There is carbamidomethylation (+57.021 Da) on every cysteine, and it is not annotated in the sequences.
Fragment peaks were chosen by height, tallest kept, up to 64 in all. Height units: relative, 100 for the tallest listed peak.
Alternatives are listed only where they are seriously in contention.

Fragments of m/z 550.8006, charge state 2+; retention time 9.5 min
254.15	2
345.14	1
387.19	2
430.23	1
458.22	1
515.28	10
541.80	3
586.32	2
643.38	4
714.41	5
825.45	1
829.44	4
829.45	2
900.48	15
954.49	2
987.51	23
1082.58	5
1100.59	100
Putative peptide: LSADAKPAAEK
Confidence: 99%
Not ruled out: -
Theoretical neutral mass: 1099.5873 Da | Error: -0.6 ppm | Share of listed intensity explained: 96% | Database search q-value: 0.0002 | Species: Caulobacter vibrioides | Precursor neutral mass: 1099.587 Da | Cleavage: one end was not made by the enzyme | Stretches of unproven order: P7-A9
Labelled peaks: y5 at 515.28 | y6 at 643.38 | y7 at 714.41 | y8 at 829.44 | y9 at 900.48 | y10 at 987.51 | b4 at 387.19 | b5 at 458.22 | b6 at 586.32 | b9 at 825.45 | b10 at 954.49 | b3-H2O at 254.15 | a5 at 430.23 | prec-H2O²⁺ at 541.80 | prec at 1100.59 | SADA internal at 345.14

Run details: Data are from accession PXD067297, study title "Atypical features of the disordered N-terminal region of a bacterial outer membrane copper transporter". This sample is of Caulobacter vibrioides NA1000 origin. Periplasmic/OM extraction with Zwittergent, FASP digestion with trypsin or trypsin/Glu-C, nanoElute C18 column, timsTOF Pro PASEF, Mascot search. Protease for the digest: trypsin. Run on timsTOF Pro.